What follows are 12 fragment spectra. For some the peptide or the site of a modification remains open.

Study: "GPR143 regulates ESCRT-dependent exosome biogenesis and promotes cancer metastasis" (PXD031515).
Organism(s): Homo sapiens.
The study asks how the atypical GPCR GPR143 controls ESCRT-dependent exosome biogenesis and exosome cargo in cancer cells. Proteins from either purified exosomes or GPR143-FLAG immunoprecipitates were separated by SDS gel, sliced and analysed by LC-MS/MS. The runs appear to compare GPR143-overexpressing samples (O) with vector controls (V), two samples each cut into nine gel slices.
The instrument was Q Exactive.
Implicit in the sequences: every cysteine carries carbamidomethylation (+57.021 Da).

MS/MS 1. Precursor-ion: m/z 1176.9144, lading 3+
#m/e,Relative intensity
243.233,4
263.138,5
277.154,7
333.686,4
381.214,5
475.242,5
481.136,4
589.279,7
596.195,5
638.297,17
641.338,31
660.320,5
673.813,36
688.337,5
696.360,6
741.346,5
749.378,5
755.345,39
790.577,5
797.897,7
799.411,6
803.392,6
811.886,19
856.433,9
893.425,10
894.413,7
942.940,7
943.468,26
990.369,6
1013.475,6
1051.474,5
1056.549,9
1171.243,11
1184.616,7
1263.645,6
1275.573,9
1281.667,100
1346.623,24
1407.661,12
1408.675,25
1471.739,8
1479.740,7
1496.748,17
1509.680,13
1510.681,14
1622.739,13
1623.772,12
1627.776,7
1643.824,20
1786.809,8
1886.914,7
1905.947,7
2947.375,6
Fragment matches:
int(YV) 263.138
int(YI) 277.154
y3 475.242
y4 589.279
b11++ 638.297
y12++ 641.338
b12++ 673.813
b6 688.337
y13-H2O++ 696.360
b13++ 755.345
y6 799.411
b14-NH3++ 803.392
b14++ 811.886
y7 856.433
b15++ 893.425
b16++ 942.940
y8 943.468
b18-NH3++ 1051.474
y9 1056.549
y11 1184.616
y12-H2O 1263.645
b11 1275.573
y12 1281.667
b12 1346.623
y14-NH3 1479.740
y14 1496.748
b13 1509.680
b13 13C 1510.681
b14 1622.739
y15 1643.824
y17 1905.947
Ranked matches:
1. KGCQLTTEDLEAYIYVFSQPGALSGPINHYR picked at isotope +1, high
Elemental formula: C158H239N41O49S

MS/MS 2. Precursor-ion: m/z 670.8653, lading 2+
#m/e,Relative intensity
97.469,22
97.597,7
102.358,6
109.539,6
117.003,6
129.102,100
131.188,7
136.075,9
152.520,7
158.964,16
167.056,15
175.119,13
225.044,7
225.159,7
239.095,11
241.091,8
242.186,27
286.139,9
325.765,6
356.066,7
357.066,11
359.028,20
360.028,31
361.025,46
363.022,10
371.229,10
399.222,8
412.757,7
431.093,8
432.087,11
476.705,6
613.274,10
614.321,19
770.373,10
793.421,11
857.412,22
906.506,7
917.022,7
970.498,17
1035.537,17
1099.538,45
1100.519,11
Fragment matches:
imm(Y) 136.075
y1 175.119
b2-NH3 225.159
b2 242.186
b3 371.229
y10++ 614.321
y6 770.373
y7-CH4SO 793.421
y7 857.412
y8-CH4SO 906.506
y8 970.498
y9-CH4SO 1035.537
y9 1099.538
Ranked matches:
1. LKELSYM[Oxidation]VVSR, high
Elemental formula: C59H101N15O18S
Error: -0.7 ppm

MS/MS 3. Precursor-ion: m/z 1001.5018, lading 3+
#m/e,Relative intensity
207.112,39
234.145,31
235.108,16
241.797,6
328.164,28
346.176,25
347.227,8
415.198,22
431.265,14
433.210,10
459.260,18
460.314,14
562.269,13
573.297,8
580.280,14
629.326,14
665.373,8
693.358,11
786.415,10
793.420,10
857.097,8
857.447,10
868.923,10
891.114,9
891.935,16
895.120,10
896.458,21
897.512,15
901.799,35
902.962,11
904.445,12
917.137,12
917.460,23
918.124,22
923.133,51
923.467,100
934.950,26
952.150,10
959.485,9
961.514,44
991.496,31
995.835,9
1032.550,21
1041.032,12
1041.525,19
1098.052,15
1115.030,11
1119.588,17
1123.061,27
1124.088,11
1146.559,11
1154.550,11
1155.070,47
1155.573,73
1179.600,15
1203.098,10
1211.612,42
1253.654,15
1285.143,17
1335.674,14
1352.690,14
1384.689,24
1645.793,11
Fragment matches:
a2 207.112
y2 234.145
b2 235.108
int(NNV) 328.164
int(PTF) 346.176
y3 347.227
b4-H2O 415.198
b4 433.210
int(PTFI) 459.260
y4 460.314
b5-H2O 562.269
int(PTFIN) 573.297
b5 580.280
a6 665.373
b6 693.358
y6 793.420
y8-CH4SO 897.512
y17-CH4SO++ 902.962
y25+++ 923.133
y25+++ 13C 923.467
y17++ 934.950
y26+++ 952.150
y18-CH4SO++ 959.485
y8 961.514
y18++ 991.496
y9 1032.550
y19++ 1041.032
y19++ 13C 1041.525
y20++ 1098.052
y10 1119.588
y21-CH4SO++ 1123.061
y21-NH3++ 1146.559
y21++ 1155.070
y21++ 13C 1155.573
y22-CH4SO++ 1179.600
y22-NH3++ 1203.098
y22++ 1211.612
y23++ 1285.143
y24++ 1335.674
b25++ 1384.689
Ranked matches:
1. FSPTFINNVISHTGTEHSAPAWM[Oxidation]LLSK picked at isotope +1, high
Elemental formula: C136H205N35O40S

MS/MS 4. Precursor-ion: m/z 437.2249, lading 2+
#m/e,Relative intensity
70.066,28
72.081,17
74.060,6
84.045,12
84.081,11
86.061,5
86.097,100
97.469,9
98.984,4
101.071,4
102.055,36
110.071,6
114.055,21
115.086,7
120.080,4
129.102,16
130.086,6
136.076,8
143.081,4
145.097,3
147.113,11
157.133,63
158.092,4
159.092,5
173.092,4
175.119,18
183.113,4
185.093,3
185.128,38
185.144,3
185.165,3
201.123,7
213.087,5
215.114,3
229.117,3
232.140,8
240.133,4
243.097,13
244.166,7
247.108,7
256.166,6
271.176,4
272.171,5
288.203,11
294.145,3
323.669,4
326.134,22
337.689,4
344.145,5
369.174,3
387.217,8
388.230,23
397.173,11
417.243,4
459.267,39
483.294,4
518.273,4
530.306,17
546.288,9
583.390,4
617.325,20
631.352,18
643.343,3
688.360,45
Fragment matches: no ion series assigned
Ranked matches: no peptide assigned

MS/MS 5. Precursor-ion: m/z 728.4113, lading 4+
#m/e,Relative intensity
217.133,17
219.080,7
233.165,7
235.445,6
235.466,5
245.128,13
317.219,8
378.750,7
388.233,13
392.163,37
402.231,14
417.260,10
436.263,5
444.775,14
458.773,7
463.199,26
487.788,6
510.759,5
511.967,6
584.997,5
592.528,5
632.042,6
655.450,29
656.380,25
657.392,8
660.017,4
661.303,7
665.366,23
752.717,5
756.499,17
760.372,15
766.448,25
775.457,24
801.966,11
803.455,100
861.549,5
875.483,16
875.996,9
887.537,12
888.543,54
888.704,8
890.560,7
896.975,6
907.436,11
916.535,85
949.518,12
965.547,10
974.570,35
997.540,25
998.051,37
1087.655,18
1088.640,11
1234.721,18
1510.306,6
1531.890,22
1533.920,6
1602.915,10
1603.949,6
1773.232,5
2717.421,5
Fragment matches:
int(PF-CO) 217.133
int(M[Oxidation]A) 219.080
a2 233.165
int(PF) 245.128
y3 317.219
y7++ 378.750
int(PFM[Oxidation]) 392.163
b7++ 402.231
b3 417.260
b8++ 458.773
int(PFM[Oxidation]A) 463.199
y9++ 487.788
y6 655.450
int(PFM[Oxidation]APT) 661.303
y18+++ 665.366
y7 756.499
y14++ 766.448
a7 775.457
y15++ 801.966
b7 803.455
y16++ 875.483
y16++ 13C 875.996
y8 887.537
a8 888.543
b8 916.535
y18-CH4SO++ 965.547
y9 974.570
y18++ 997.540
y18++ 13C 998.051
y10 1087.655
y11 1234.721
y14 1531.890
y15 1602.915
Ranked matches:
1. LFRPAAFLPFM[Oxidation]APTVFLSMTPLKGIK picked at isotope +1, high
Elemental formula: C141H221N31O31S2

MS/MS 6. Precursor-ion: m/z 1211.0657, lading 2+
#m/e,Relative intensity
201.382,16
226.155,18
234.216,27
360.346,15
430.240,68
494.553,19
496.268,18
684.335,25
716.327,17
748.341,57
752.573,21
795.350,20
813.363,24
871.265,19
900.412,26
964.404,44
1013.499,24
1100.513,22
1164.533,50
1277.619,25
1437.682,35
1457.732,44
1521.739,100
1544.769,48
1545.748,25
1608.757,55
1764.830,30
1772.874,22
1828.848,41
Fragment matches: no ion series assigned
Ranked matches: unassigned

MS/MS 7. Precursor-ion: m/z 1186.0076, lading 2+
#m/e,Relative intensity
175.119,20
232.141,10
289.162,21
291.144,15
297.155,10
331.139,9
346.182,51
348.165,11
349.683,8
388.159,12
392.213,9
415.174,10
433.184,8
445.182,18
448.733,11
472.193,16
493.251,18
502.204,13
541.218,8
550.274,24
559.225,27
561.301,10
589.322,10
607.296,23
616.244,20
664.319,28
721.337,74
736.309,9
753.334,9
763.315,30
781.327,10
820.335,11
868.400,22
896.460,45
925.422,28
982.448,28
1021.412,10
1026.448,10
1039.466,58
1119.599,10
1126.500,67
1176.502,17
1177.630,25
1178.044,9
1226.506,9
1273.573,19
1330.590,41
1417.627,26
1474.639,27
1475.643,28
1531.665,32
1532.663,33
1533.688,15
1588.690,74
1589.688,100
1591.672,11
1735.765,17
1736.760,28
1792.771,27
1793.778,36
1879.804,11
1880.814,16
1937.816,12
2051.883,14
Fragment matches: no ion series assigned
Ranked matches: none found

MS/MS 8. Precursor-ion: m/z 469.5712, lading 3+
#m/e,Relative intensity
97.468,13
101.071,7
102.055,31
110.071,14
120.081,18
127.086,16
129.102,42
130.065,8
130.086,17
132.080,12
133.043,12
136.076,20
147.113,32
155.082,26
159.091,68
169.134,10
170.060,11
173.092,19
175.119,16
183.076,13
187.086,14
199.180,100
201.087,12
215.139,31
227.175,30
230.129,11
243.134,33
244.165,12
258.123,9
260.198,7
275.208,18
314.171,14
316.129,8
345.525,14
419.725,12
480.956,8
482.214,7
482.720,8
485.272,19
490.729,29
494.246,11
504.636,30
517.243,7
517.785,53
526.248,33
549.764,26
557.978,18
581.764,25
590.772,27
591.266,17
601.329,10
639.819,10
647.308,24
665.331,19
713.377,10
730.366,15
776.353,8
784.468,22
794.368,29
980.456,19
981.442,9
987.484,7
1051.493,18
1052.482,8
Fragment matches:
imm(E) 102.055
y1-H2O 129.102
y1-NH3 130.086
y1 147.113
imm(W) 159.091
int(EA-CO) 173.092
int(EA-H2O) 183.076
a2 199.180
int(EA) 201.087
int(LE-CO) 215.139
b2 227.175
int(AW-CO) 230.129
int(LE) 243.134
int(AW) 258.123
y2 275.208
int(LEA) 314.171
int(WE) 316.129
y7-NH3++ 482.214
y7-NH3++ 13C 482.720
y7++ 490.729
y8-CH4SO++ 494.246
y8-H2O++ 517.243
y8++ 526.248
y9-H2O++ 581.764
y9++ 590.772
y9++ 13C 591.266
y5-CH4SO 601.329
y10++ 647.308
y5 665.331
y6-CH4SO 730.366
y6-H2O 776.353
y6 794.368
y7 980.456
y8-CH4SO 987.484
y8 1051.493
y8 13C 1052.482
Ranked matches:
1. ILEAWEM[Oxidation]NEKK, high
Elemental formula: C62H99N15O20S
Error: +0.4 ppm

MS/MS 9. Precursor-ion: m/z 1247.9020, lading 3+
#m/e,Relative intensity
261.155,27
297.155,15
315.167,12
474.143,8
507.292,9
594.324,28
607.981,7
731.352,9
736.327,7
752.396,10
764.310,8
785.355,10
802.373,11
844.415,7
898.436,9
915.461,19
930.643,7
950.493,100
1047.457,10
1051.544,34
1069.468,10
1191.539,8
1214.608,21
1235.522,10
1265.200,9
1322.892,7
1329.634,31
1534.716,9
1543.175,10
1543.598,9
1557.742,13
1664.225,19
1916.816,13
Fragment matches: no ion series assigned
Ranked matches: no reliable match

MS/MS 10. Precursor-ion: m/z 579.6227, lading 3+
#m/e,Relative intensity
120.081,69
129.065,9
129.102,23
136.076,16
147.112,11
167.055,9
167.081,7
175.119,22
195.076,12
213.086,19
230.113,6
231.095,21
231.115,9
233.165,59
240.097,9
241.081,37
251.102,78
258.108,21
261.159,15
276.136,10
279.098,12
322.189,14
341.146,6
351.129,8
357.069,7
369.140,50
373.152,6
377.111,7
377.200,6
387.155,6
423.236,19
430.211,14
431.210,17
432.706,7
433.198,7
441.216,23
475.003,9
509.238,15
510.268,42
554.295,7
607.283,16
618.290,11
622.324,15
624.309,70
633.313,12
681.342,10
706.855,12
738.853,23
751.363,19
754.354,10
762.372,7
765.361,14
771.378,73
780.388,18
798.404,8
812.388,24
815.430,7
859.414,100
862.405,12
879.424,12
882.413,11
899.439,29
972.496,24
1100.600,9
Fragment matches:
imm(F) 120.081
y1-H2O 129.102
y1 147.112
a2 233.165
b2 261.159
int(DNM[Oxidation]) 377.111
y3 377.200
y7++ 430.211
b7-NH3++ 431.210
y10++ 624.309
y5 633.313
y11++ 681.342
y12-CH4SO++ 706.855
y12++ 738.853
y6 762.372
b6 765.361
y13-CH4SO++ 780.388
y13++ 812.388
y7 859.414
y8 972.496
y9 1100.600
Ranked matches:
1. IFDNM[Oxidation]KLPEQQTEK, high
Elemental formula: C75H121N19O26S
Error: +0.7 ppm

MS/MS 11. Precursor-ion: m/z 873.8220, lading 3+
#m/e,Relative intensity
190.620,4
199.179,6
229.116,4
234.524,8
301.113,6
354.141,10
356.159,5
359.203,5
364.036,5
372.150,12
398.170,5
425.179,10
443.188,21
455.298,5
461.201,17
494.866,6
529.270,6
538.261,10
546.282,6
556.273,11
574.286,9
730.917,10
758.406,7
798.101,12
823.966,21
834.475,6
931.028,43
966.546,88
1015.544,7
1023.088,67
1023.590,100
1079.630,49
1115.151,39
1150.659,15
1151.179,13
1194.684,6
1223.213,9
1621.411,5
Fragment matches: no ion series assigned
Ranked matches: no reliable match

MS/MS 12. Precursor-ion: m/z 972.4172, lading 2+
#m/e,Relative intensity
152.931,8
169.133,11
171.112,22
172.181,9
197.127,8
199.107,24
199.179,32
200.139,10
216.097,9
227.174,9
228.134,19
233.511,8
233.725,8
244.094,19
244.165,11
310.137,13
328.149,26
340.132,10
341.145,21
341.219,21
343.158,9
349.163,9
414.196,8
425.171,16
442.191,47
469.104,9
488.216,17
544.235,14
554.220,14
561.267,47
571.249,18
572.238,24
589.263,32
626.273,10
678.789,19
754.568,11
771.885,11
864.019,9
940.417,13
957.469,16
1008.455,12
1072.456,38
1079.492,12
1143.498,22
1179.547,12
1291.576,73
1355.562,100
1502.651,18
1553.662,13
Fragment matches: no ion series assigned
Ranked matches: unknown